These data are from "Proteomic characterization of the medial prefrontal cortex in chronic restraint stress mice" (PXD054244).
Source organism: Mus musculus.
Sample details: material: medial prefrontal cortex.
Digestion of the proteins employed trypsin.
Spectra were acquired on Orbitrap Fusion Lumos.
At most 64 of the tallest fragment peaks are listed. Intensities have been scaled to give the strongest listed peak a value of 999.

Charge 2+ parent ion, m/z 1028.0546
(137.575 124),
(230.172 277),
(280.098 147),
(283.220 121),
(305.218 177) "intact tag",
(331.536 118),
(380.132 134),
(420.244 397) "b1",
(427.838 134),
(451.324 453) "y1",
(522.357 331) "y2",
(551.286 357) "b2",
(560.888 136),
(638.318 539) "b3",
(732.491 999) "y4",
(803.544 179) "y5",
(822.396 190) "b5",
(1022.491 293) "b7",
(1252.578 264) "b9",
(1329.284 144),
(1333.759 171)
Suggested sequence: [TMTpro]-DMSPSAETEAPLAK[TMTpro]
Probability correct: 0.99
Runners-up: none in contention
Modified residues: a TMTpro tag on the N-terminus and a TMTpro tag on K14
Elemental formula: C76[13C]14H149N17[15N]4O30S
Monoisotopic mass: 2054.0851 Da
Precursor error: +4.6 ppm
Bonds covered: 9 of 13
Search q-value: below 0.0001
Source protein: Microtubule-associated protein 4 (Map4, P27546)
Protein positions: 515-528
Taxon: Mus musculus
Order not shown by the fragments: P4-S5, A6-E7, T8-E9, P11-L12